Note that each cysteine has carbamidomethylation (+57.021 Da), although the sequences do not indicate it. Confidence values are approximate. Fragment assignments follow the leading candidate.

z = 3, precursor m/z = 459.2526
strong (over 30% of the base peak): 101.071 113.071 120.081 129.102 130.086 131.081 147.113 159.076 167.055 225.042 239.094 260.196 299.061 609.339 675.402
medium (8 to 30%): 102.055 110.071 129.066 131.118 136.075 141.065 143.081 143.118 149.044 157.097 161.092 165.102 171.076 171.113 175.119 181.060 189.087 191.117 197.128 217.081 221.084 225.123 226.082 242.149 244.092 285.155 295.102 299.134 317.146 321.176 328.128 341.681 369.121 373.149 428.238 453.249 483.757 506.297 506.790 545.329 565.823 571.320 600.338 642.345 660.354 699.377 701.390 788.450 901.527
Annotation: 147.113 is y1 +K | 260.196 is y2 +L | 545.329 is y5 +GVE | 660.354 is y6 +D | 788.450 is y7 +K | 901.527 is y8 +I | 565.823 is y10++ +TQ | 609.339 is y11++ +S | 159.076 is b2 +GT | 129.102 is y1-H2O | 130.086 is y1-NH3 | 642.345 is y6-H2O | 506.297 is y9-H2O++ | 506.790 is y9-NH3++ | 600.338 is y11-H2O++ | 141.065 is b2-H2O | 131.081 is a2 | 453.249 is prec-H2O+++ | 299.134 is internal-STQ-H2O | 317.146 is internal-STQ | 101.071 is Q immonium | 102.055 is E immonium
Ranked matches:
- GTSTQIKDGVELK | confident, 99%
Modified residues: none; Explained intensity: 43%; Bonds covered: 8 of 12; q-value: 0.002; From protein: 6-phosphogluconolactonase (AXG93_1881s1220, A0A176W5F0); Protein positions: 80-92; Peptide ends: one end was not made by the enzyme

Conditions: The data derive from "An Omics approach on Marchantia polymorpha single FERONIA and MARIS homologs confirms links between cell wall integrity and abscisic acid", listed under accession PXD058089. The sample was obtained from Marchantia polymorpha. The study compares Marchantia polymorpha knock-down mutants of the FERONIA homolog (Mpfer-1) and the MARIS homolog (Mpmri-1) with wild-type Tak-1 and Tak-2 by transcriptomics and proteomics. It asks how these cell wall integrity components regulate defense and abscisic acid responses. The sample: run type: fraction series; material: thallus with rhizoids; pooled conditions: Tak-1, Tak-2, Mpfer-1, Mpmri-1; extract: strong cation exchange fractionation; fraction: SCX fraction 6. The digest was prepared with trypsin. Instrument and fragmentation method: Q Exactive Plus, HCD.